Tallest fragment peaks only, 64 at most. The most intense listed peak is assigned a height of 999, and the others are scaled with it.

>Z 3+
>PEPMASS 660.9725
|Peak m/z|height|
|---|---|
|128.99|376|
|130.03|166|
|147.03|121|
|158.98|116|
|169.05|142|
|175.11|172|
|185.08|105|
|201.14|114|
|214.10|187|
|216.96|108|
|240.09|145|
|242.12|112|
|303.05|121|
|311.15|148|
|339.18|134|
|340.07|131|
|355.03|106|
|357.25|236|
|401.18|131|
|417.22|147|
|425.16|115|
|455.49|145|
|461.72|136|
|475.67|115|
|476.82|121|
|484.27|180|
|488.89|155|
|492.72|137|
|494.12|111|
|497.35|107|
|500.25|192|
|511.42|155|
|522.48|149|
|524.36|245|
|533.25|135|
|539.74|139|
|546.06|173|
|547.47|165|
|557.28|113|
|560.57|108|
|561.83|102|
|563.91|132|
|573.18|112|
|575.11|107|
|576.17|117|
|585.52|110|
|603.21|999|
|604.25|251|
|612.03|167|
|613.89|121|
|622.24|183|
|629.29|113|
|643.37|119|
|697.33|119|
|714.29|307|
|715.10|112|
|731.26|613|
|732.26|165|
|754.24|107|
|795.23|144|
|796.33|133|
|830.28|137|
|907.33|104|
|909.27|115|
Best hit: VNLKS[Phospho]PSSEEVQGENAGR [0.90]; VNLKSPS[Phospho]SEEVQGENAGR [0.05]
Same sequence; the site is what is uncertain.
Mods: phosphorylation on S5; Chemical formula: C77H130N25O34P; Monoisotopic mass: 1979.8950 Da; Mass error: +0.4 ppm; Explained intensity: 34%; Cleavages seen: 8 of 17; Source protein: 1-phosphatidylinositol 4,5-bisphosphate phosphodiesterase beta-1 (Plcb1, P10687); Protein's organism: Rattus norvegicus; Precursor neutral mass: 1979.896 Da; Order not fixed by the main ion series: V1-N2, L3-S5, P6-E10, G13-E14, A16-G17
Annotated peaks for the leading candidate: y6 at 603.21, y7 at 731.26, y7-NH3 at 714.29, b5-H3PO4 at 524.36, b2 at 214.10, b5 at 622.24, y1 at 175.11, y7 iso1 at 732.26, b6-H3PO4^2 at 311.15, y4 at 417.22, y8 at 830.28, y3 at 303.05, b10^2 at 576.17, y7-NH3 iso1 at 715.10

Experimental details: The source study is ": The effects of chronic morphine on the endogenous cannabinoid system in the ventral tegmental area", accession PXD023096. Organism of origin: Rattus norvegicus. Which instrument? Orbitrap Fusion Lumos. Expect fragment mass errors of up to 0.5 m/z.